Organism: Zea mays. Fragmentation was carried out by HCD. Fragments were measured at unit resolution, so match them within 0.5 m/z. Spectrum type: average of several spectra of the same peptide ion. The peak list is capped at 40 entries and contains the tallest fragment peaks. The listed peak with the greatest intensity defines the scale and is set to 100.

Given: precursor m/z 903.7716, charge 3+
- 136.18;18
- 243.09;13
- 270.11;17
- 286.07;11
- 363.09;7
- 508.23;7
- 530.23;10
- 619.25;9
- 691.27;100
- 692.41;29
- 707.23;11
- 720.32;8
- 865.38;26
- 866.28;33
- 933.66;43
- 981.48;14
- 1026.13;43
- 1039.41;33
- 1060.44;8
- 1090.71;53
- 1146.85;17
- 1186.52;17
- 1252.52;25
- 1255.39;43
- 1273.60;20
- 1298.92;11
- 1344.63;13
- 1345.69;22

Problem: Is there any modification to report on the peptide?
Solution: None to report.

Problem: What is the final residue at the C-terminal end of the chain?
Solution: Lysine (K).

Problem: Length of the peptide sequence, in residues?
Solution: 26 residues in total.

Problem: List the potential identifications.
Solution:
- LSSELEANHAAELASFGYKPSGSSEK [99%]

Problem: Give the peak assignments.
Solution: 136.18 Imm-Y, 270.11 b_3-H2O, 363.09 y_3, 530.23 b_5, 691.27 y_7, 692.41 y_7 isotope, 720.32 y_14-H2O++, 865.38 y_17++, 866.28 y_25+++, 933.66 y_18++, 981.48 b_9, 1026.13 y_20++, 1039.41 y_10, 1090.71 y_21++, 1146.85 y_22++, 1186.52 y_11, 1252.52 b_12, 1255.39 y_24++, 1273.60 y_12, 1298.92 y_25++, 1344.63 y_13